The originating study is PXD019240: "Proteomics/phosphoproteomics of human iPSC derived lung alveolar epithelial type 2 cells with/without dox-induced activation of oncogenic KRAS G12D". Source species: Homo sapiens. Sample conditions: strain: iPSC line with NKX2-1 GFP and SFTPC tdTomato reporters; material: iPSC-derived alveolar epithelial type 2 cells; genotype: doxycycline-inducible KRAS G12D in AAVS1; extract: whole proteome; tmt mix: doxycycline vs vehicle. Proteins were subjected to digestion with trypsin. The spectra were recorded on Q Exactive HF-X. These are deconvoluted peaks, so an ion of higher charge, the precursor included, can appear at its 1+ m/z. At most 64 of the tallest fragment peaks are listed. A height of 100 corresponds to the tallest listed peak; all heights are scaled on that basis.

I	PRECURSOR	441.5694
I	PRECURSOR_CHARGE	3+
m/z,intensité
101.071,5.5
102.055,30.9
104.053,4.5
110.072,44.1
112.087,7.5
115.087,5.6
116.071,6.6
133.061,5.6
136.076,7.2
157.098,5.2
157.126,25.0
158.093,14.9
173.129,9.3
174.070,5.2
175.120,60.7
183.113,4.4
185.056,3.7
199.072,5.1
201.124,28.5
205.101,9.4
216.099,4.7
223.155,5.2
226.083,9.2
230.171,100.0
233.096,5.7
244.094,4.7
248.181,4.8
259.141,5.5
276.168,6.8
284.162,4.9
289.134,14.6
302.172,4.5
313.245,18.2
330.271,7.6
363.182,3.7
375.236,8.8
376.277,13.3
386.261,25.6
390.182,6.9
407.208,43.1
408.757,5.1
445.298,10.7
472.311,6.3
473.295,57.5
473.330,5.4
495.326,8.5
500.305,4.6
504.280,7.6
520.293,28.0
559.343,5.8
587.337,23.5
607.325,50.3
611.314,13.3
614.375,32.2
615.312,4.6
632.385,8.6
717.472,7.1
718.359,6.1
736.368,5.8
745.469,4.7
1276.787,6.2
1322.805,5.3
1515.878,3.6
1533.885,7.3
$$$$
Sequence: DK(+229.16)NESLTMR
Confidence: confident
Mods: a TMT 6/10/11-plex tag on K2
Matched intensity: 53%
Bonds covered: 6 of 8
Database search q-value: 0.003
Species: Homo sapiens
Neutral mass: 1321.686 Da
Residues whose order the peaks leave open: D1-K2, T7-M8
Fragment ions: 102.055 is imm E; 104.053 is imm M; 112.087 is imm R-NH3; 158.093 is y1-NH3; 175.120 is y1; 230.171 is cleaved tag; 284.162 is SLT-H2O internal; 289.134 is y2-NH3; 302.172 is SLT internal; 390.182 is y3-NH3; 407.208 is y3; 445.298 is a2; 473.295 is b2; 520.293 is y4; 559.343 is a3; 587.337 is b3; 607.325 is y5; 718.359 is y6-H2O; 736.368 is y6